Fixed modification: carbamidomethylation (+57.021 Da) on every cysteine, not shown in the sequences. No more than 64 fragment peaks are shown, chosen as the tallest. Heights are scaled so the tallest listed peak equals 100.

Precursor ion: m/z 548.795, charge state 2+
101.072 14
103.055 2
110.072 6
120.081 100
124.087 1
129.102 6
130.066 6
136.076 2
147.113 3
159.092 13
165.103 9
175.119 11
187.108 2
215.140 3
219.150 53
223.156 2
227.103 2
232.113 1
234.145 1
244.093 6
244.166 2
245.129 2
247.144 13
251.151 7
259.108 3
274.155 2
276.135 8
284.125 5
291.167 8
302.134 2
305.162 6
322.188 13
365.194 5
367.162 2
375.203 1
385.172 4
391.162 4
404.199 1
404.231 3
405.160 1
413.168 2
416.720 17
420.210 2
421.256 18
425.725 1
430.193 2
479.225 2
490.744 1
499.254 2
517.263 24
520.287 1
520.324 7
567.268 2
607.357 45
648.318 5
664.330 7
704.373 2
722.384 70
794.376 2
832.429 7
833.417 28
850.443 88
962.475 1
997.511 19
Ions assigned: imm F 120.081; y7+ 850.443; y6+ 722.384; a2+ 219.150; y5+ 607.357; y7-NH3+ 833.417; y8+ 997.511; y3+ 421.256; y7-H2O++ 416.720; imm Q 101.072; b2+ 247.144; y2+ 322.188; y1+ 175.119; internal FQ 276.135; y7-H2O+ 832.429; y4+ 520.324; y2-NH3+ 305.162; internal QD 244.093; internal DSV-H2O 284.125; internal FQD 391.162; y3-NH3+ 404.231; internal QDSV 430.193; y6-H2O+ 704.373; internal DSV 302.134; internal SV 187.108; b3+ 375.203; y8-NH3++ 490.744; y7++ 425.725
Candidate peptides:
#1 VFQDSVVFR (0.99)
Mods: none
Formula: C51H77N13O14
Explained intensity: 79%
Cleavages seen: 8 of 8
From protein: Protein-arginine deiminase type-4 (PADI4, Q9UM07)
Taxon: Homo sapiens
Neutral mass: 1095.575 Da
Order not fixed by the main ion series: none

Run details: Organism(s): Homo sapiens. The study compares the metaproteome (human and bacterial proteins) of chewing-stimulated saliva from patients with periodontitis, patients with dental caries and orally healthy individuals, with 10 subjects per group. Each saliva sample was analysed once by shotgun proteomics. Tandem mass spectra were obtained by HCD.